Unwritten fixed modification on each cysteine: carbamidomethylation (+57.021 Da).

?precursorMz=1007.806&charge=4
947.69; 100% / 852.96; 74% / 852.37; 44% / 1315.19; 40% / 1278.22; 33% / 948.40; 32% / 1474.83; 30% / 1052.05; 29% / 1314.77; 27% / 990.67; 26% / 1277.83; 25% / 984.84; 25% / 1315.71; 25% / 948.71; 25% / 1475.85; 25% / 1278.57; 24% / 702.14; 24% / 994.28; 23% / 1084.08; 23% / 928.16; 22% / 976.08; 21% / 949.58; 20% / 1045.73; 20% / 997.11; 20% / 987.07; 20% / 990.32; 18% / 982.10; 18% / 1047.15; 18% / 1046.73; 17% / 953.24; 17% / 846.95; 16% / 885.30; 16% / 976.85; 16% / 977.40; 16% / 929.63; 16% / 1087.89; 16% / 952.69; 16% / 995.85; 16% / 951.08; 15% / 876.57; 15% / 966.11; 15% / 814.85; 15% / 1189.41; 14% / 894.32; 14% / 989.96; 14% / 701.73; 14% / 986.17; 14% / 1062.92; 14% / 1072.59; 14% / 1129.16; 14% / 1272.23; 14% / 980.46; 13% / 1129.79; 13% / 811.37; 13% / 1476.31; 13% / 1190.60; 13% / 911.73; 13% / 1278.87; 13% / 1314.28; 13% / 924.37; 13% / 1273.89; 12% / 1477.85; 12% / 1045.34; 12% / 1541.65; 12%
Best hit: ISYVDAILGTTLKVPTVDGEVDLKVPAGTQPSTTLVMAK
Match probability: 90%
Modifications: none
Monoisotopic mass: 4027.1803 Da
Bond coverage: 4 of 38
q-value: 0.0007
Neutral mass: 4027.195 Da
Identified fragments:
m/z 852.37: y25^3+
m/z 947.69: y9
m/z 1129.16: y22^2+
m/z 1277.83: y25^2+
m/z 1314.28: b25^2+
m/z 1474.83: b14
m/z 1475.85: b14 isotope
m/z 1541.65: b30^2+

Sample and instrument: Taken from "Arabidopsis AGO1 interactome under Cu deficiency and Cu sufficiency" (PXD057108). This sample is of Arabidopsis thaliana origin. Experimental condition: strain: Col-0; material: seedlings; time: 12 days growth; extract: Strep-Tactin affinity purification of TST-AGO1 complexes. The proteins were cleaved with trypsin. Precursors were fragmented using CID; instrument: Orbitrap Fusion. The fragment scans are low resolution (about ±0.5 m/z).